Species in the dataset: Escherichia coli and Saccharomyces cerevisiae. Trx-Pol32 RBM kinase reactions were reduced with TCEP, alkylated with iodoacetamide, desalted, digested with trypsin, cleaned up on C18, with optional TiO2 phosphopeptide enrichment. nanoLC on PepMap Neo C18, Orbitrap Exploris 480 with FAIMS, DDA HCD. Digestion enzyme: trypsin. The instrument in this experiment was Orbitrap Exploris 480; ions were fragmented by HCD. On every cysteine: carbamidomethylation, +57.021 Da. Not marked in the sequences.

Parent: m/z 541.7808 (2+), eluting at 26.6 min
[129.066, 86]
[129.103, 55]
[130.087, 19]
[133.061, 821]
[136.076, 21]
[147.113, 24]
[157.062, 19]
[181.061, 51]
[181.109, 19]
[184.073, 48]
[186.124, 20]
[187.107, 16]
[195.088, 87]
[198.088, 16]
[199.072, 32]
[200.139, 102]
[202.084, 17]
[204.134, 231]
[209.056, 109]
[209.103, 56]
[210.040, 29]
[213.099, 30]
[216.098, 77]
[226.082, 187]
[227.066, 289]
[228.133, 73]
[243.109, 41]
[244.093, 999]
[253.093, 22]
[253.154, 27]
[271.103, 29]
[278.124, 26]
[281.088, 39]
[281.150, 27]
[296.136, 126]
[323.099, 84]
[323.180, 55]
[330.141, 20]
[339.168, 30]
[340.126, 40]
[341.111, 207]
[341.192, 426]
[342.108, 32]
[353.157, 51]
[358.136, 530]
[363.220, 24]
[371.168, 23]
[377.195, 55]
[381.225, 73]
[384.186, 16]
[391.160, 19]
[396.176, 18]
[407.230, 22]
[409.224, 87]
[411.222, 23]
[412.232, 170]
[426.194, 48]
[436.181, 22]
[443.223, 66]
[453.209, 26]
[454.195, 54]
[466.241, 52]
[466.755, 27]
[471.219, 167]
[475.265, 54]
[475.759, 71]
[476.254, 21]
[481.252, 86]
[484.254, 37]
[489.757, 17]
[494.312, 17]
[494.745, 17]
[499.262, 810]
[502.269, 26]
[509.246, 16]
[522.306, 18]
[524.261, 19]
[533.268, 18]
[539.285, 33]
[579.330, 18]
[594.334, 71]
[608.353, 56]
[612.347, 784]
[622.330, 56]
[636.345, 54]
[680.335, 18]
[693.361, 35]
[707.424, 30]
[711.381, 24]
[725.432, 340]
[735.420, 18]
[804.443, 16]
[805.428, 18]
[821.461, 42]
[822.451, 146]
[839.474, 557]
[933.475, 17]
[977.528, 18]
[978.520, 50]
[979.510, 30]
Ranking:
#1 DQNLISAHGK: 99%
Modified residues: none; Elemental formula: C45H75N15O16; Monoisotopic mass: 1081.5516 Da; Precursor mass error: -4.2 ppm; Share of listed intensity explained: 73%; Protein: cAMP-activated global transcriptional regulator CRP (crp, P0ACK0); Organism: Escherichia coli; Precursor neutral mass: 1081.547 Da; Specificity: one end was not made by the enzyme
Fragment ions: y1 147.113, y2 204.134, y3 341.192, y4 412.232, y5 499.262, y6 612.347, y7 725.432, y7^2 363.220, y8 839.474, b2 244.093, b3 358.136, b4 471.219, y1-18 129.103, y1-17 130.087, y2-18 186.124, y2-17 187.107, y3-18 323.180, y5-18 481.252, y6-18 594.334, y7-18 707.424, y8-18 821.461, y8-17 822.451, y9-18^2 475.265, y9-17^2 475.759, b2-18 226.082, b2-17 227.066, b3-18 340.126, b3-17 341.111, b4-18 453.209, b4-17 454.195, a2 216.098, a3 330.141, a4 443.223, precursor-17^2 533.268, internal-AH-28 181.109, internal-HG 195.088, internal-NL-28 200.139, internal-AH 209.103, internal-NL 228.133, internal-QN 243.109, internal-SAH-18 278.124, internal-SAH 296.136, internal-SAHG 353.157